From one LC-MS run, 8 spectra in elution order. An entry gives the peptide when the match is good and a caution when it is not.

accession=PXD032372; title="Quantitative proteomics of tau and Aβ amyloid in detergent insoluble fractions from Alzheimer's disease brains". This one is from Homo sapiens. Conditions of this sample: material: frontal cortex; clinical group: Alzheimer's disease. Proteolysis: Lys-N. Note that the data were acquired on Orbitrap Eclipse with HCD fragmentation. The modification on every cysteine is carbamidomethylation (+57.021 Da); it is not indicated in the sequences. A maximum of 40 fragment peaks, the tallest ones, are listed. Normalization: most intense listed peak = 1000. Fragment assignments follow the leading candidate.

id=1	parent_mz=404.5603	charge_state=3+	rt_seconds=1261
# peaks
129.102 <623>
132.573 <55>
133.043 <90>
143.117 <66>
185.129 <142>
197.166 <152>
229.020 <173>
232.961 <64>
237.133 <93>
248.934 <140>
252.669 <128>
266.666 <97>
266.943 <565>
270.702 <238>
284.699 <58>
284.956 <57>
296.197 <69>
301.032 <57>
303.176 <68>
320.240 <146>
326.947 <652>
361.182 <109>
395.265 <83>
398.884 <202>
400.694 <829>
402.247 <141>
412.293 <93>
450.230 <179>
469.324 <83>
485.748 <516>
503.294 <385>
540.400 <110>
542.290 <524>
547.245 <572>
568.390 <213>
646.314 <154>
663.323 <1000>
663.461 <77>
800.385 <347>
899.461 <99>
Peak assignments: 133.043 (immonium C(cam)) | 185.129 (int IA) | 237.133 (int VH) | 266.666 (b5-NH3++) | 296.197 (b3-NH3) | 303.176 (y3) | 395.265 (b4-NH3) | 398.884 (p-NH3+++) | 400.694 (y7++) | 402.247 (y4) | 412.293 (b4) | 450.230 (y8++) | 485.748 (y9++) | 503.294 (y5) | 542.290 (y10++) | 663.323 (y6) | 800.385 (y7) | 899.461 (y8)
Leading candidate: KIAVHCTVRGA
Est. probability: 0.99
Calculated mass: 1210.6605 Da
Precursor error: -1.1 ppm
Cleavages seen: 8 of 10
Measured neutral mass: 1210.659 Da

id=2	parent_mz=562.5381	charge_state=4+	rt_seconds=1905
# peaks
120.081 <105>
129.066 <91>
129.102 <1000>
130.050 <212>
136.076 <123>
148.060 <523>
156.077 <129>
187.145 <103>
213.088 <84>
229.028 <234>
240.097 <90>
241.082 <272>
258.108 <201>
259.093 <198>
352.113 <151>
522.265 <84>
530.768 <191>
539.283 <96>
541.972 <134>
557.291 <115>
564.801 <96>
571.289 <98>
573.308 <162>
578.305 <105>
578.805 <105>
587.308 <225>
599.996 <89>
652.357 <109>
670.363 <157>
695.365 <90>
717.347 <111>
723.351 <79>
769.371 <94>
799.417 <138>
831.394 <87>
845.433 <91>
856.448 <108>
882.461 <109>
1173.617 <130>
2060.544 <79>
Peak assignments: 130.050 (y1-H2O) | 148.060 (y1) | 258.108 (y2-H2O) | 259.093 (y2-NH3) | 530.768 (b9++) | 557.291 (int PTKET) | 578.305 (b10-H2O++) | 578.805 (b10-NH3++) | 587.308 (b10++) | 717.347 (b6) | 845.433 (b7) | 856.448 (b15-H2O++) | 1173.617 (b10)
Leading candidate: KTETQEKNTLPTKETIEQE
Est. probability: 0.90
Calculated mass: 2246.1278 Da
Precursor error: -2.0 ppm
Cleavages seen: 5 of 18
Measured neutral mass: 2246.123 Da

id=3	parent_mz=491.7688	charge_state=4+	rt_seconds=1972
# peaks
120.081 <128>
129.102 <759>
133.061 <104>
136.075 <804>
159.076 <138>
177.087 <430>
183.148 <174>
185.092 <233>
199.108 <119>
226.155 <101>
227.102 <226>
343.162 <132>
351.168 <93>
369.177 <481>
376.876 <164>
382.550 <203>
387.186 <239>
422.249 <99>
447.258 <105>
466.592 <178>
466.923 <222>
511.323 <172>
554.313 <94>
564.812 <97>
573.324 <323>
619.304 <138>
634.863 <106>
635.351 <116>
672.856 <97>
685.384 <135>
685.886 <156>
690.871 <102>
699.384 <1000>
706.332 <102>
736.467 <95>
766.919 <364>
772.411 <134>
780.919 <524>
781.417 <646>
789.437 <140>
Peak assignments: 382.550 (b10+++) | 422.249 (b7-NH3++) | 447.258 (y4) | 564.812 (b10-NH3++) | 573.324 (b10++) | 619.304 (y6) | 706.332 (y7)
Leading candidate: KEVPIHRVADISGDTQKA
Est. probability: 0.60
Other possibilities: none of these - 0.40
Measured neutral mass: 1963.046 Da

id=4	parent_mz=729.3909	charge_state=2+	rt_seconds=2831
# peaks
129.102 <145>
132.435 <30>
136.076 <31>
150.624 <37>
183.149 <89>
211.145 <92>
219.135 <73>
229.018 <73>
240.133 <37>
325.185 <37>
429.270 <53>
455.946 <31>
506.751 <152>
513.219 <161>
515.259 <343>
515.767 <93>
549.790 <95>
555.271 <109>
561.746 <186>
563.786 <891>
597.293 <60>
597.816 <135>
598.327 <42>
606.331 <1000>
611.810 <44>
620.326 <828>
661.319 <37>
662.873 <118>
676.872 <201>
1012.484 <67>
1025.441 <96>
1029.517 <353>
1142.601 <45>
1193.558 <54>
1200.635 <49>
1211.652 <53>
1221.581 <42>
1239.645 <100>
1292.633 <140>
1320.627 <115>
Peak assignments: 183.149 (int PI-CO) | 211.145 (int PI) | 219.135 (y2) | 240.133 (b2-H2O) | 325.185 (int NPI) | 429.270 (y4) | 506.751 (b8-NH3++) | 515.259 (b8++) | 555.271 (b9-NH3++) | 563.786 (b9++) | 611.810 (b10-NH3++) | 620.326 (b10++) | 676.872 (b11++) | 1012.484 (b8-NH3) | 1029.517 (b8) | 1200.635 (y10) | 1211.652 (a10) | 1239.645 (b10)
Leading candidate: KELERVCNPIIS
Est. probability: 0.90
Calculated mass: 1456.7708 Da
Precursor error: -2.4 ppm
Cleavages seen: 5 of 11
Measured neutral mass: 1456.767 Da

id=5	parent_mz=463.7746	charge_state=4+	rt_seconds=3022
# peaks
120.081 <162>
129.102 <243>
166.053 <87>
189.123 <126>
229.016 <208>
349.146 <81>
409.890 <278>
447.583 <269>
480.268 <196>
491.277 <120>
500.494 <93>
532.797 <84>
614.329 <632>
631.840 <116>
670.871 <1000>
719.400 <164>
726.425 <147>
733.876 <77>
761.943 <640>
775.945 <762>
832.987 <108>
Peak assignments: 189.123 (y2) | 409.890 (b11+++) | 447.583 (b12+++) | 614.329 (b11++) | 670.871 (b12++) | 719.400 (b13++) | 775.945 (b14++)
Leading candidate: KVRTASGQRQDLPILVA
Est. probability: 0.90
Calculated mass: 1851.0690 Da
Precursor error: +0.1 ppm
Cleavages seen: 5 of 16
Measured neutral mass: 1851.069 Da

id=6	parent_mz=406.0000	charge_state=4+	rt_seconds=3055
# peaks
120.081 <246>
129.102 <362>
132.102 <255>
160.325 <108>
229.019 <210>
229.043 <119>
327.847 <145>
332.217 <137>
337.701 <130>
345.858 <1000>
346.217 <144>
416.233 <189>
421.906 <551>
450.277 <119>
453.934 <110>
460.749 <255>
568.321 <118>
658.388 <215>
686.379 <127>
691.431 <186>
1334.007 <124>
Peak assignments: 129.102 (b2++) | 132.102 (y1) | 337.701 (b6-NH3++) | 346.217 (b6++) | 421.906 (b11+++) | 691.431 (b6)
Leading candidate: KKSIPHITSDRLLI
Est. probability: 0.90
Calculated mass: 1619.9723 Da
Precursor error: -0.9 ppm
Cleavages seen: 4 of 13
Measured neutral mass: 1619.971 Da

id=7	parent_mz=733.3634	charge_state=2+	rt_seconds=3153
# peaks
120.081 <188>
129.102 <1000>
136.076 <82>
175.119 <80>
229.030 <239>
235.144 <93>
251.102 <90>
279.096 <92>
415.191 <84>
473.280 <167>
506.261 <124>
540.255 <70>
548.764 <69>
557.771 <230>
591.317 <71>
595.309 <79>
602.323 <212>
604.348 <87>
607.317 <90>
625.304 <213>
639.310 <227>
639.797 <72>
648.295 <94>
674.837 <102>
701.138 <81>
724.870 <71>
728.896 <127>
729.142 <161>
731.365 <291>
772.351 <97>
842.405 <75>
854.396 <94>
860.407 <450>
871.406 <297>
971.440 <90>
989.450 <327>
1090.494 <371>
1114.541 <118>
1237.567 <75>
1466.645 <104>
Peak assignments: 136.076 (immonium Y) | 415.191 (b4) | 506.261 (int VKDY) | 548.764 (b10-H2O++) | 557.771 (b10++) | 595.309 (y5) | 625.304 (b6-H2O) | 639.310 (b11++) | 772.351 (b7) | 854.396 (b8-NH3) | 871.406 (b8) | 1114.541 (b10)
Leading candidate: KNGDLDEVKDYVA
Est. probability: 0.90
Calculated mass: 1464.7096 Da
Precursor error: +1.8 ppm
Cleavages seen: 5 of 12
Measured neutral mass: 1464.712 Da
Looks chimeric with: KTFNIKNDFTEEEEAQVR/3 at m/z 733.36, with 175.119 (y1) | 473.280 (y4) | 602.323 (y5) | 604.348 (b5) | 731.365 (y6) | 860.407 (y7) | 989.450 (y8) | 1090.494 (y9) | 1237.567 (y10) | 1466.645 (y12)

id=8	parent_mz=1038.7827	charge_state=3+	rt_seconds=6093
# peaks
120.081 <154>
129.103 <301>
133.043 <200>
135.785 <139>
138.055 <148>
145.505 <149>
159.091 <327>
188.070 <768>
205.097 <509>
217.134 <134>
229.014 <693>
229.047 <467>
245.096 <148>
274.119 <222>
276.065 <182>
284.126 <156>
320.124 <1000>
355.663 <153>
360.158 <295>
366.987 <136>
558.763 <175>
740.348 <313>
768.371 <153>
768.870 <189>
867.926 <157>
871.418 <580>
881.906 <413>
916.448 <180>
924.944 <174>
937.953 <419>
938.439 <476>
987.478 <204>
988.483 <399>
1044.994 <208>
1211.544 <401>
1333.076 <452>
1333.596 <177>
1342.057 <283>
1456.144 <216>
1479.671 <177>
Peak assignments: 120.081 (immonium F) | 133.043 (immonium C(cam)) | 159.091 (immonium W) | 205.097 (y1) | 284.126 (int ADP) | 320.124 (y2) | 360.158 (int DPF) | 871.418 (b8) | 937.953 (b17++) | 987.478 (b18++) | 1044.994 (b19++)
Leading candidate: KSEPDKADPFSFEGPEIVDCDGCTIDW
Est. probability: 0.60
Other possibilities: none of these - 0.40
Measured neutral mass: 3113.326 Da